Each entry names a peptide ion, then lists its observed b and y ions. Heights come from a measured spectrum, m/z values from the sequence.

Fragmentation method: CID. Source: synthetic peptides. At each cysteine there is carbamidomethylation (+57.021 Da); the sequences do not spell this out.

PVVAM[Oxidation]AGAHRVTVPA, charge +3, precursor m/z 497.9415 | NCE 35
[
mz 648.348 rel 100 label y13++
mz 653.358 rel 99 label b13++
mz 603.824 rel 33 label b12++
mz 187.108 rel 31 label y2
mz 598.814 rel 16 label y12++
mz 697.882 rel 16 label y14++
mz 197.128 rel 10 label b2
mz 553.300 rel 7 label b11++
mz 454.259 rel 6 label y9++
mz 489.778 rel 6 label y10++
mz 563.295 rel 4 label y11++
mz 286.176 rel 3 label y3
mz 296.197 rel 3 label b3
mz 486.292 rel 3 label y5
mz 367.234 rel 2 label b4
mz 390.230 rel 2 label y7++
mz 425.748 rel 2 label y8++
mz 503.766 rel 2 label b10++
mz 585.307 rel 2 label b6
mz 642.328 rel 2 label b7
mz 701.885 rel 2 label b14++
mz 779.452 rel 2 label y7
mz 321.700 rel 1 label y6++
mz 514.269 rel 1 label b5
mz 713.365 rel 1 label b8
]

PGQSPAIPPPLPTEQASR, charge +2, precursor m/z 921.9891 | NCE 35
[
mz 1192.632 rel 100 label y11
mz 651.346 rel 29 label b7
mz 370.172 rel 4 label b4
mz 538.262 rel 3 label b6
mz 596.820 rel 3 label y11++
mz 788.390 rel 3 label y7
mz 1095.579 rel 3 label y10
mz 1473.806 rel 3 label y14
mz 283.140 rel 2 label b3
mz 748.399 rel 2 label b8
mz 1055.588 rel 2 label b11
mz 998.527 rel 1 label y9
mz 1305.716 rel 1 label y12
]

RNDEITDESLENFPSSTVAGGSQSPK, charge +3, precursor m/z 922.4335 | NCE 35
[
mz 782.350 rel 100 label b13++
mz 1202.601 rel 86 label y13
mz 731.368 rel 70 label y8
mz 660.331 rel 46 label y7
mz 1018.516 rel 41 label y11
mz 1126.040 rel 41 label y22++
mz 1053.485 rel 38 label b19++
mz 830.437 rel 34 label y9
mz 601.804 rel 33 label y13++
mz 1261.568 rel 27 label b24++
mz 515.221 rel 26 label b4
mz 896.939 rel 25 label y18++
mz 732.360 rel 24 label y15++
mz 1563.692 rel 18 label b13
mz 675.338 rel 17 label y14++
mz 1081.995 rel 17 label b20++
mz 603.310 rel 15 label y6
mz 1302.581 rel 15 label b11
mz 1173.538 rel 14 label b10
mz 973.422 rel 13 label b8
mz 1105.548 rel 13 label y12
mz 968.432 rel 12 label b17++
mz 1018.974 rel 12 label y20++
mz 1218.052 rel 12 label b23++
mz 628.305 rel 11 label b5
mz 546.288 rel 10 label y5
mz 874.392 rel 10 label b15++
mz 931.484 rel 10 label y10
mz 708.815 rel 9 label b12++
mz 1060.454 rel 9 label b9
mz 729.353 rel 8 label b6
mz 331.198 rel 7 label y3
mz 587.273 rel 7 label b10++
mz 844.380 rel 7 label b7
mz 853.423 rel 7 label y17++
mz 1248.075 rel 7 label y24++
mz 1349.670 rel 7 label y14
mz 487.215 rel 6 label b8++
mz 1154.022 rel 6 label b22++
mz 1190.561 rel 6 label y23++
mz 1416.624 rel 6 label b12
mz 796.881 rel 5 label y16++
mz 1069.498 rel 5 label y21++
mz 1110.506 rel 5 label b21++
mz 1305.096 rel 5 label y25++
mz 386.178 rel 4 label b3
mz 415.722 rel 4 label y9++
mz 459.256 rel 4 label y4
mz 651.794 rel 4 label b11++
mz 961.461 rel 4 label y19++
mz 466.246 rel 3 label y10++
mz 509.762 rel 3 label y11++
mz 530.731 rel 3 label b9++
mz 1310.094 rel 3 label b25++
mz 1463.713 rel 3 label y15
mz 314.656 rel 2 label b5++
mz 365.180 rel 2 label b6++
mz 422.693 rel 2 label b7++
mz 553.278 rel 2 label y12++
mz 330.669 rel 1 label y7++
mz 366.188 rel 1 label y8++
]

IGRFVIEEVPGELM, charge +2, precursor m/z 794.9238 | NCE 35
[
mz 1043.588 rel 100 label b9
mz 546.259 rel 66 label y5
mz 709.871 rel 43 label y12++
mz 720.398 rel 19 label b13++
mz 663.856 rel 10 label b12++
mz 944.520 rel 9 label b8
mz 645.328 rel 7 label y6
mz 686.435 rel 7 label b6
mz 1326.705 rel 7 label b12
mz 815.477 rel 4 label b7
mz 573.351 rel 3 label b5
mz 903.413 rel 3 label y8
mz 263.142 rel 2 label y2
mz 1016.497 rel 2 label y9
mz 599.335 rel 1 label b11++
]

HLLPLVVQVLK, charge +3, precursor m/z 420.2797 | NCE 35
[
mz 586.392 rel 100 label y5
mz 574.371 rel 89 label b5
mz 337.223 rel 69 label b6++
mz 556.863 rel 54 label b10++
mz 293.700 rel 49 label y5++
mz 685.461 rel 40 label y6
mz 343.234 rel 37 label y6++
mz 673.440 rel 37 label b6
mz 386.758 rel 35 label b7++
mz 500.321 rel 35 label b9++
mz 364.234 rel 31 label b3
mz 487.324 rel 30 label y4
mz 461.287 rel 19 label b4
mz 231.147 rel 16 label b4++
mz 287.689 rel 13 label b5++
mz 260.197 rel 11 label y2
mz 359.265 rel 11 label y3
mz 147.113 rel 9 label y1
mz 182.621 rel 6 label b3++
mz 450.787 rel 5 label b8++
mz 244.166 rel 2 label y4++
mz 251.150 rel 2 label b2
mz 399.776 rel 1 label y7++
mz 504.844 rel 1 label y9++
mz 772.508 rel 1 label b7
mz 900.567 rel 1 label b8
]

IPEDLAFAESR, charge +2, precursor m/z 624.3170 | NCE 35
[
mz 568.298 rel 100 label b5
mz 680.336 rel 27 label y6
mz 609.299 rel 23 label y5
mz 908.447 rel 16 label y8
mz 1037.490 rel 16 label y9
mz 462.231 rel 12 label y4
mz 793.420 rel 12 label y7
mz 262.151 rel 10 label y2
mz 455.214 rel 10 label b4
mz 1134.543 rel 7 label y10
mz 986.483 rel 5 label b9
mz 391.194 rel 4 label y3
mz 639.335 rel 3 label b6
mz 211.144 rel 2 label b2
mz 340.187 rel 2 label b3
mz 786.403 rel 2 label b7
]

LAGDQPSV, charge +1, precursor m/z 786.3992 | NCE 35
[
mz 485.235 rel 100 label b5
mz 302.171 rel 24 label y3
mz 669.320 rel 13 label b7
mz 602.278 rel 11 label y6
mz 357.177 rel 10 label b4
mz 430.230 rel 10 label y4
mz 582.288 rel 7 label b6
mz 673.315 rel 4 label y7
mz 242.150 rel 1 label b3
]